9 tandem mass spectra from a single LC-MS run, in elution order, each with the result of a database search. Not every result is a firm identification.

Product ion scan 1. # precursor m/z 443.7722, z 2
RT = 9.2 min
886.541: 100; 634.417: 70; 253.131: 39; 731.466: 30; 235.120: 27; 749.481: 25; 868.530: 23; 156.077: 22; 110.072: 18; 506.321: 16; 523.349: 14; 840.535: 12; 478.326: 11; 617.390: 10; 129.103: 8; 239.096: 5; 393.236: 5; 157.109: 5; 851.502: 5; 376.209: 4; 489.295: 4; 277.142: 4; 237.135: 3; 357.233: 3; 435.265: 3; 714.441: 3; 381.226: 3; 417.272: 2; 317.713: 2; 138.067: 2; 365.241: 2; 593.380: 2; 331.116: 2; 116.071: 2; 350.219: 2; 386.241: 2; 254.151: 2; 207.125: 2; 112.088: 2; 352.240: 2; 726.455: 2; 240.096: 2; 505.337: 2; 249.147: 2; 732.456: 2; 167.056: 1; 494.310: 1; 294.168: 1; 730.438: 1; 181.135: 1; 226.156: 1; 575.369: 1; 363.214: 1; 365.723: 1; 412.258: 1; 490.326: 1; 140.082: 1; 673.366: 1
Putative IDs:
- RHVIKPH [very high, 99%]
Elemental formula: C40H67N15O8; Calculated monoisotopic mass: 885.5297 Da; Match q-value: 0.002; Observed mass: 885.530 Da
Peaks accounted for:
886.541: 100 = p; 634.417: 70 = b5; 253.131: 39 = y2; 731.466: 30 = b6; 235.120: 27 = y2-18; 749.481: 25 = unassigned; 868.530: 23 = unassigned; 156.077: 22 = y1; 110.072: 18 = immonium H; 506.321: 16 = b4; 523.349: 14 = unassigned; 840.535: 12 = unassigned; 478.326: 11 = a4; 617.390: 10 = b5-17; 129.103: 8 = unassigned; 239.096: 5 = unassigned; 393.236: 5 = b3; 157.109: 5 = unassigned; 851.502: 5 = unassigned; 376.209: 4 = b3-17; 489.295: 4 = b4-17; 277.142: 4 = b2-17; 237.135: 3 = internal-HV; 357.233: 3 = b6-18^2; 435.265: 3 = unassigned; 714.441: 3 = b6-17; 381.226: 3 = y3; 417.272: 2 = unassigned; 317.713: 2 = b5^2; 138.067: 2 = y1-18; 365.241: 2 = a3; 593.380: 2 = y5; 331.116: 2 = unassigned; 116.071: 2 = unassigned; 350.219: 2 = internal-HVI; 386.241: 2 = unassigned; 254.151: 2 = unassigned; 207.125: 2 = unassigned; 112.088: 2 = immonium R-17; 352.240: 2 = unassigned; 726.455: 2 = unassigned; 240.096: 2 = unassigned; 505.337: 2 = unassigned; 249.147: 2 = unassigned; 732.456: 2 = unassigned; 167.056: 1 = unassigned; 494.310: 1 = y4; 294.168: 1 = b2; 730.438: 1 = y6; 181.135: 1 = unassigned; 226.156: 1 = internal-KP; 575.369: 1 = unassigned; 363.214: 1 = y3-18; 365.723: 1 = y6^2; 412.258: 1 = unassigned; 490.326: 1 = unassigned; 140.082: 1 = unassigned; 673.366: 1 = unassigned

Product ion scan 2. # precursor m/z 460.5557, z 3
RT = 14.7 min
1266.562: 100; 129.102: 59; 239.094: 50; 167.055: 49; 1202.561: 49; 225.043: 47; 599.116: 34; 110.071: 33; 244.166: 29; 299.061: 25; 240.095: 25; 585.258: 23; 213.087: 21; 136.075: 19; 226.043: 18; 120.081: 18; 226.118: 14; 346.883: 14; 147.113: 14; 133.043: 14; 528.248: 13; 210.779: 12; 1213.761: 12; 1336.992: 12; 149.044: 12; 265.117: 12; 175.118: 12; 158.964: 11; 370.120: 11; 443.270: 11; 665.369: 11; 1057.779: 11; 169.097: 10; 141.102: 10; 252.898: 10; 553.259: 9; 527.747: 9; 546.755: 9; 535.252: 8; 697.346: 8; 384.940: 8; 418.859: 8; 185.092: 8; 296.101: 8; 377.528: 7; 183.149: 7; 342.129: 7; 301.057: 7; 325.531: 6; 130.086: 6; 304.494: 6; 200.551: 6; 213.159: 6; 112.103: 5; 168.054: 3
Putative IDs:
- IPDEKNEM[Oxidation]YPK [moderate, 75%]
- something unlisted [very low, 25%]
Observed mass: 1378.645 Da
Peaks accounted for:
1266.562: 100 = y10; 129.102: 59 = y1-18; 239.094: 50 = unassigned; 167.055: 49 = unassigned; 1202.561: 49 = y10-64; 225.043: 47 = unassigned; 599.116: 34 = unassigned; 110.071: 33 = unassigned; 244.166: 29 = y2; 299.061: 25 = unassigned; 240.095: 25 = unassigned; 585.258: 23 = y9^2; 213.087: 21 = unassigned; 136.075: 19 = immonium Y; 226.043: 18 = unassigned; 120.081: 18 = unassigned; 226.118: 14 = unassigned; 346.883: 14 = unassigned; 147.113: 14 = y1; 133.043: 14 = unassigned; 528.248: 13 = unassigned; 210.779: 12 = unassigned; 1213.761: 12 = unassigned; 1336.992: 12 = unassigned; 149.044: 12 = unassigned; 265.117: 12 = unassigned; 175.118: 12 = unassigned; 158.964: 11 = unassigned; 370.120: 11 = unassigned; 443.270: 11 = unassigned; 665.369: 11 = unassigned; 1057.779: 11 = unassigned; 169.097: 10 = unassigned; 141.102: 10 = unassigned; 252.898: 10 = unassigned; 553.259: 9 = y9-64^2; 527.747: 9 = y8^2; 546.755: 9 = unassigned; 535.252: 8 = unassigned; 697.346: 8 = b6; 384.940: 8 = unassigned; 418.859: 8 = unassigned; 185.092: 8 = unassigned; 296.101: 8 = unassigned; 377.528: 7 = unassigned; 183.149: 7 = a2; 342.129: 7 = internal-PDE; 301.057: 7 = unassigned; 325.531: 6 = unassigned; 130.086: 6 = y1-17; 304.494: 6 = unassigned; 200.551: 6 = unassigned; 213.159: 6 = unassigned; 112.103: 5 = unassigned; 168.054: 3 = unassigned

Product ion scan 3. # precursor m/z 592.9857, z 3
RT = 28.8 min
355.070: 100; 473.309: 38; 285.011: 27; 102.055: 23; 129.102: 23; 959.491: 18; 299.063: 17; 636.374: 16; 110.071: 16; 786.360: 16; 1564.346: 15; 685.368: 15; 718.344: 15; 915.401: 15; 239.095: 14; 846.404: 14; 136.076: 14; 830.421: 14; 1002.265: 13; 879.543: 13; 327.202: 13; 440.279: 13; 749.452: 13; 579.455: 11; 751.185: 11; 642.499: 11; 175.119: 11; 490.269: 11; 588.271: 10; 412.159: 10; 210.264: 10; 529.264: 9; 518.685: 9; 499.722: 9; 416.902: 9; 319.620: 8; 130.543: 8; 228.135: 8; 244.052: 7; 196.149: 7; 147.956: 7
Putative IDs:
- KDE[Carbamidomethyl]VQEEIIYPTKK [very low, 15%]
- KD[Carbamidomethyl]EVQEEIIYPTKK [very low, 15%]
- K[Carbamidomethyl]DEVQEEIIYPTKK [very low, 5%]
- something unlisted [moderate, 65%]
Positional isomers that this scan does not fully resolve.
Observed mass: 1775.935 Da
Peaks accounted for (first sequence):
355.070: 100 = unassigned; 473.309: 38 = y4; 285.011: 27 = unassigned; 102.055: 23 = immonium E; 129.102: 23 = y1-18; 959.491: 18 = unassigned; 299.063: 17 = unassigned; 636.374: 16 = y5; 110.071: 16 = unassigned; 786.360: 16 = b6; 1564.346: 15 = unassigned; 685.368: 15 = unassigned; 718.344: 15 = unassigned; 915.401: 15 = b7; 239.095: 14 = unassigned; 846.404: 14 = unassigned; 136.076: 14 = immonium Y; 830.421: 14 = unassigned; 1002.265: 13 = unassigned; 879.543: 13 = unassigned; 327.202: 13 = unassigned; 440.279: 13 = unassigned; 749.452: 13 = y6; 579.455: 11 = unassigned; 751.185: 11 = unassigned; 642.499: 11 = unassigned; 175.119: 11 = unassigned; 490.269: 11 = unassigned; 588.271: 10 = unassigned; 412.159: 10 = unassigned; 210.264: 10 = unassigned; 529.264: 9 = b4; 518.685: 9 = unassigned; 499.722: 9 = unassigned; 416.902: 9 = unassigned; 319.620: 8 = unassigned; 130.543: 8 = unassigned; 228.135: 8 = unassigned; 244.052: 7 = unassigned; 196.149: 7 = unassigned; 147.956: 7 = unassigned

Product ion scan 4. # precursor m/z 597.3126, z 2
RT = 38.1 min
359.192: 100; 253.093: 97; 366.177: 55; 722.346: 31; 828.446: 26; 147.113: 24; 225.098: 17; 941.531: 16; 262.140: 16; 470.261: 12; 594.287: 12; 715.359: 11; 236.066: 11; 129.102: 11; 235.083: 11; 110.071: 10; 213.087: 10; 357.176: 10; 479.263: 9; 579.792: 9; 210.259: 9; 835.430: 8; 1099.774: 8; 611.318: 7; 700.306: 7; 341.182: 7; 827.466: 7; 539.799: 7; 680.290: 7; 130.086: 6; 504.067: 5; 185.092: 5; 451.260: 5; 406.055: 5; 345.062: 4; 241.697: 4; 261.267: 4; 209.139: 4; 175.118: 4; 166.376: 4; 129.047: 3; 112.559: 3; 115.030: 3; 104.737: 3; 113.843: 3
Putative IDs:
- DHLIN[Deamidated]QIPDK [very high, 99%]
Elemental formula: C52H84N14O18; Calculated monoisotopic mass: 1192.6088 Da; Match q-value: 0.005; Observed mass: 1192.611 Da
Peaks accounted for:
359.192: 100 = y3; 253.093: 97 = b2; 366.177: 55 = b3; 722.346: 31 = b6; 828.446: 26 = y7; 147.113: 24 = y1; 225.098: 17 = a2; 941.531: 16 = y8; 262.140: 16 = y2; 470.261: 12 = internal-LIN[Deamidated]Q; 594.287: 12 = b5; 715.359: 11 = y6; 236.066: 11 = unassigned; 129.102: 11 = y1-18; 235.083: 11 = b2-18; 110.071: 10 = immonium H; 213.087: 10 = internal-PD; 357.176: 10 = internal-IN[Deamidated]Q; 479.263: 9 = b4; 579.792: 9 = unassigned; 210.259: 9 = unassigned; 835.430: 8 = b7; 1099.774: 8 = unassigned; 611.318: 7 = unassigned; 700.306: 7 = unassigned; 341.182: 7 = y3-18; 827.466: 7 = unassigned; 539.799: 7 = y9^2; 680.290: 7 = unassigned; 130.086: 6 = y1-17; 504.067: 5 = unassigned; 185.092: 5 = internal-PD-28; 451.260: 5 = unassigned; 406.055: 5 = unassigned; 345.062: 4 = unassigned; 241.697: 4 = unassigned; 261.267: 4 = unassigned; 209.139: 4 = unassigned; 175.118: 4 = unassigned; 166.376: 4 = unassigned; 129.047: 3 = unassigned; 112.559: 3 = unassigned; 115.030: 3 = unassigned; 104.737: 3 = unassigned; 113.843: 3 = unassigned

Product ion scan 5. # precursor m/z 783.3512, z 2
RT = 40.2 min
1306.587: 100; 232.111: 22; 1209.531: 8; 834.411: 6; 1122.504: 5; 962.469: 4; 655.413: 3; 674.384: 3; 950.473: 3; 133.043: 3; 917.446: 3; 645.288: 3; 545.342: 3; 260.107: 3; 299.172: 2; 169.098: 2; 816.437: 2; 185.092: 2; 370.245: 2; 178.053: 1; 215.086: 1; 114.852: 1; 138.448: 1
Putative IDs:
- C[Carbamidomethyl]VPSC[Carbamidomethyl]QC[Carbamidomethyl]ESGLLR [very high, 99%]
Elemental formula: C61H104N20O22S3; Calculated monoisotopic mass: 1564.6796 Da; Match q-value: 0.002; Organism: Apis mellifera; Observed mass: 1564.688 Da
Peaks accounted for:
1306.587: 100 = y11; 232.111: 22 = a2; 1209.531: 8 = y10; 834.411: 6 = y7; 1122.504: 5 = y9; 962.469: 4 = y8; 655.413: 3 = unassigned; 674.384: 3 = y6; 950.473: 3 = unassigned; 133.043: 3 = a1; 917.446: 3 = unassigned; 645.288: 3 = y11-17^2; 545.342: 3 = y5; 260.107: 3 = b2; 299.172: 2 = unassigned; 169.098: 2 = unassigned; 816.437: 2 = unassigned; 185.092: 2 = internal-PS; 370.245: 2 = unassigned; 178.053: 1 = unassigned; 215.086: 1 = unassigned; 114.852: 1 = unassigned; 138.448: 1 = unassigned

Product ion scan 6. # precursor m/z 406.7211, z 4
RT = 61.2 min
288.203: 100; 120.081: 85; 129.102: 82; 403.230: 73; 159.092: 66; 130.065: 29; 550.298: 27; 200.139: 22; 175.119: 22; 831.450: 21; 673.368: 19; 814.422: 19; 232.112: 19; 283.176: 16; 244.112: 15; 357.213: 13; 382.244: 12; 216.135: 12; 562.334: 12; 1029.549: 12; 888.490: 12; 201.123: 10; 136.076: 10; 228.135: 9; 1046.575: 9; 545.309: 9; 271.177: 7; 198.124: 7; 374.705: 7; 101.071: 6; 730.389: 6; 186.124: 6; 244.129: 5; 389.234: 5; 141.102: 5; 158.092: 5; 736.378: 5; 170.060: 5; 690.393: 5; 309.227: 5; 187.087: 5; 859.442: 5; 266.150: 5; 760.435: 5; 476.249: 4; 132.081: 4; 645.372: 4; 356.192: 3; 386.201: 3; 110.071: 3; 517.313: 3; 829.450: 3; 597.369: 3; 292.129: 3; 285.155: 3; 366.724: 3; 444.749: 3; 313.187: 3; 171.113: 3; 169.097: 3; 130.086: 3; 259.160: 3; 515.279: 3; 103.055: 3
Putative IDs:
- SKPK[Carbamidomethyl]VYQWFDLR [moderate, 70%]
- something unlisted [very low, 30%]
Observed mass: 1622.855 Da
Peaks accounted for:
288.203: 100 = y2; 120.081: 85 = immonium F; 129.102: 82 = unassigned; 403.230: 73 = y3; 159.092: 66 = immonium W; 130.065: 29 = unassigned; 550.298: 27 = y4; 200.139: 22 = unassigned; 175.119: 22 = y1; 831.450: 21 = unassigned; 673.368: 19 = internal-PK[Carbamidomethyl]VYQ; 814.422: 19 = unassigned; 232.112: 19 = unassigned; 283.176: 16 = internal-PK[Carbamidomethyl]; 244.112: 15 = unassigned; 357.213: 13 = unassigned; 382.244: 12 = internal-PK[Carbamidomethyl]V; 216.135: 12 = b2; 562.334: 12 = unassigned; 1029.549: 12 = unassigned; 888.490: 12 = b7; 201.123: 10 = unassigned; 136.076: 10 = immonium Y; 228.135: 9 = unassigned; 1046.575: 9 = unassigned; 545.309: 9 = internal-PK[Carbamidomethyl]VY; 271.177: 7 = y2-17; 198.124: 7 = b2-18; 374.705: 7 = unassigned; 101.071: 6 = immonium Q; 730.389: 6 = unassigned; 186.124: 6 = unassigned; 244.129: 5 = unassigned; 389.234: 5 = unassigned; 141.102: 5 = unassigned; 158.092: 5 = y1-17; 736.378: 5 = y5; 170.060: 5 = unassigned; 690.393: 5 = unassigned; 309.227: 5 = unassigned; 187.087: 5 = unassigned; 859.442: 5 = internal-PK[Carbamidomethyl]VYQW; 266.150: 5 = unassigned; 760.435: 5 = b6; 476.249: 4 = unassigned; 132.081: 4 = unassigned; 645.372: 4 = unassigned; 356.192: 3 = unassigned; 386.201: 3 = y3-17; 110.071: 3 = unassigned; 517.313: 3 = unassigned; 829.450: 3 = unassigned; 597.369: 3 = b5; 292.129: 3 = internal-YQ; 285.155: 3 = unassigned; 366.724: 3 = unassigned; 444.749: 3 = b7^2; 313.187: 3 = b3; 171.113: 3 = unassigned; 169.097: 3 = unassigned; 130.086: 3 = unassigned; 259.160: 3 = unassigned; 515.279: 3 = unassigned; 103.055: 3 = unassigned

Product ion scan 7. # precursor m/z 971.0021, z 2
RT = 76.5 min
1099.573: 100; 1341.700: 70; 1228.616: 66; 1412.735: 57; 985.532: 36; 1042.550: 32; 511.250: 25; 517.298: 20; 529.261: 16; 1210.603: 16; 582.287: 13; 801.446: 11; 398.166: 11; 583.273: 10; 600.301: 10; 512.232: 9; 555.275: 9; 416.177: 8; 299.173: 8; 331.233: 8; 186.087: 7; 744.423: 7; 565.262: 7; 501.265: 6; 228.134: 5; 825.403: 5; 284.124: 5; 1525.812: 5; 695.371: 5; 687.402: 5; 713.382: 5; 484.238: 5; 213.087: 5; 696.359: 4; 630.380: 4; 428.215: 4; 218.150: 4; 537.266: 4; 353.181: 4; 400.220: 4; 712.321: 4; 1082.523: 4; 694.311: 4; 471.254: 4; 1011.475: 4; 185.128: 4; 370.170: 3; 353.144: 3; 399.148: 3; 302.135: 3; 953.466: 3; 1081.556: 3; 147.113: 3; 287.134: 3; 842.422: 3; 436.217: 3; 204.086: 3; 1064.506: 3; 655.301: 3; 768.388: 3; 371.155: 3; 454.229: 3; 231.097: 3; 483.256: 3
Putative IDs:
- ETANLALEGGPSGGGIGELAK [moderate, 75%]
- something unlisted [very low, 25%]
Observed mass: 1939.990 Da
Peaks accounted for:
1099.573: 100 = y13; 1341.700: 70 = y15; 1228.616: 66 = y14; 1412.735: 57 = y16; 985.532: 36 = y11; 1042.550: 32 = y12; 511.250: 25 = b5-18; 517.298: 20 = y5; 529.261: 16 = b5; 1210.603: 16 = y14-18; 582.287: 13 = b6-18; 801.446: 11 = y9; 398.166: 11 = b4-18; 583.273: 10 = b6-17; 600.301: 10 = b6; 512.232: 9 = b5-17; 555.275: 9 = unassigned; 416.177: 8 = b4; 299.173: 8 = internal-ANL; 331.233: 8 = y3; 186.087: 7 = internal-AN; 744.423: 7 = y8; 565.262: 7 = unassigned; 501.265: 6 = a5; 228.134: 5 = internal-NL; 825.403: 5 = b8-17; 284.124: 5 = b3-18; 1525.812: 5 = y17; 695.371: 5 = b7-18; 687.402: 5 = y7; 713.382: 5 = b7; 484.238: 5 = unassigned; 213.087: 5 = b2-18; 696.359: 4 = b7-17; 630.380: 4 = y6; 428.215: 4 = unassigned; 218.150: 4 = y2; 537.266: 4 = unassigned; 353.181: 4 = unassigned; 400.220: 4 = internal-TANL; 712.321: 4 = unassigned; 1082.523: 4 = unassigned; 694.311: 4 = unassigned; 471.254: 4 = unassigned; 1011.475: 4 = unassigned; 185.128: 4 = internal-LA; 370.170: 3 = unassigned; 353.144: 3 = unassigned; 399.148: 3 = b4-17; 302.135: 3 = b3; 953.466: 3 = unassigned; 1081.556: 3 = y13-18; 147.113: 3 = y1; 287.134: 3 = internal-TAN; 842.422: 3 = b8; 436.217: 3 = unassigned; 204.086: 3 = unassigned; 1064.506: 3 = unassigned; 655.301: 3 = unassigned; 768.388: 3 = unassigned; 371.155: 3 = unassigned; 454.229: 3 = unassigned; 231.097: 3 = b2; 483.256: 3 = unassigned

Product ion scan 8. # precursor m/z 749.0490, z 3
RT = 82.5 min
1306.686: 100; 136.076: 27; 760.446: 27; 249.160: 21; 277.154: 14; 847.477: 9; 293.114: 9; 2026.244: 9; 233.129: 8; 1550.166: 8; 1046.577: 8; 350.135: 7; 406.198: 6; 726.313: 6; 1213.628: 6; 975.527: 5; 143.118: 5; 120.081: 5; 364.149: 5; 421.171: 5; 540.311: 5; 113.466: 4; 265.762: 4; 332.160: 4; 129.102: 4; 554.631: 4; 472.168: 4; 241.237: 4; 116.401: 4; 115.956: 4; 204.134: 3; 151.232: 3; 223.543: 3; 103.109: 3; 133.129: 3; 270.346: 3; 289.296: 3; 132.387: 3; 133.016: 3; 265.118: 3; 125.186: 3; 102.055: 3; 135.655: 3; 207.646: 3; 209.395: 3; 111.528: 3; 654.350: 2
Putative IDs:
- LYEAYEGIPYAQSPVGK[Carbamidomethyl]FR [very low, 35%]
- something unlisted [moderate, 65%]
Observed mass: 2244.125 Da
Peaks accounted for:
1306.686: 100 = y11; 136.076: 27 = immonium Y; 760.446: 27 = y6; 249.160: 21 = a2; 277.154: 14 = b2; 847.477: 9 = y7; 293.114: 9 = internal-YE; 2026.244: 9 = unassigned; 233.129: 8 = unassigned; 1550.166: 8 = unassigned; 1046.577: 8 = y9; 350.135: 7 = internal-YEG; 406.198: 6 = b3; 726.313: 6 = unassigned; 1213.628: 6 = unassigned; 975.527: 5 = y8; 143.118: 5 = unassigned; 120.081: 5 = immonium F; 364.149: 5 = internal-YEA; 421.171: 5 = internal-AYEG; 540.311: 5 = unassigned; 113.466: 4 = unassigned; 265.762: 4 = unassigned; 332.160: 4 = internal-PYA; 129.102: 4 = unassigned; 554.631: 4 = unassigned; 472.168: 4 = unassigned; 241.237: 4 = unassigned; 116.401: 4 = unassigned; 115.956: 4 = unassigned; 204.134: 3 = unassigned; 151.232: 3 = unassigned; 223.543: 3 = unassigned; 103.109: 3 = unassigned; 133.129: 3 = unassigned; 270.346: 3 = unassigned; 289.296: 3 = unassigned; 132.387: 3 = unassigned; 133.016: 3 = unassigned; 265.118: 3 = internal-YE-28; 125.186: 3 = unassigned; 102.055: 3 = immonium E; 135.655: 3 = unassigned; 207.646: 3 = unassigned; 209.395: 3 = unassigned; 111.528: 3 = unassigned; 654.350: 2 = unassigned

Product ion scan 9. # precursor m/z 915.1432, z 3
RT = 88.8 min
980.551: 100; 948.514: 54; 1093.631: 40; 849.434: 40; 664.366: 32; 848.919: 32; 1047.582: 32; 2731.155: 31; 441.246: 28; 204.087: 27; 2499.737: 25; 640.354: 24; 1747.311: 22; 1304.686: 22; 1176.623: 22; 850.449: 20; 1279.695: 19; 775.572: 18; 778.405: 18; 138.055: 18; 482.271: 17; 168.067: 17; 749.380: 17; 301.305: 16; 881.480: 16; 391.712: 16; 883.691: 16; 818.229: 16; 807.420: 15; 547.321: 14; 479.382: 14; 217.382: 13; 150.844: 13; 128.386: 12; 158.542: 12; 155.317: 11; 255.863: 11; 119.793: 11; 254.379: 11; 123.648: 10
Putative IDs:
- DRPIK[Carbamidomethyl]DVVIADC[Carbamidomethyl]GAEVVANPFSVSK [low, 45%]
- DRPIKD[Carbamidomethyl]VVIADC[Carbamidomethyl]GAEVVANPFSVSK [very low, 30%]
- something unlisted [very low, 25%]
Positional isomers that this scan does not fully resolve.
Observed mass: 2742.408 Da
Peaks accounted for (first sequence):
980.551: 100 = b8; 948.514: 54 = y9; 1093.631: 40 = b9; 849.434: 40 = unassigned; 664.366: 32 = y6; 848.919: 32 = b15^2; 1047.582: 32 = y10; 2731.155: 31 = unassigned; 441.246: 28 = b7^2; 204.087: 27 = unassigned; 2499.737: 25 = unassigned; 640.354: 24 = b11^2; 1747.311: 22 = unassigned; 1304.686: 22 = y13; 1176.623: 22 = y11; 850.449: 20 = unassigned; 1279.695: 19 = b11; 775.572: 18 = unassigned; 778.405: 18 = y7; 138.055: 18 = unassigned; 482.271: 17 = b4; 168.067: 17 = unassigned; 749.380: 17 = unassigned; 301.305: 16 = unassigned; 881.480: 16 = b7; 391.712: 16 = b6^2; 883.691: 16 = unassigned; 818.229: 16 = unassigned; 807.420: 15 = unassigned; 547.321: 14 = b9^2; 479.382: 14 = unassigned; 217.382: 13 = unassigned; 150.844: 13 = unassigned; 128.386: 12 = unassigned; 158.542: 12 = unassigned; 155.317: 11 = unassigned; 255.863: 11 = unassigned; 119.793: 11 = unassigned; 254.379: 11 = unassigned; 123.648: 10 = unassigned

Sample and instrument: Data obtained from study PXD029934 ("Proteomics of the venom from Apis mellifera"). This sample is of Apis mellifera origin. Crude venom squeezed from glands and reservoirs into water; reduced, alkylated, trypsin-digested, desalted on C18; nano-LC on Acclaim PepMap C18 (123 min gradient) with Q Exactive HF-X, label-free data-dependent acquisition. Sample conditions: material: crude venom. Protein digestion was performed with trypsin. Run on Q Exactive HF-X.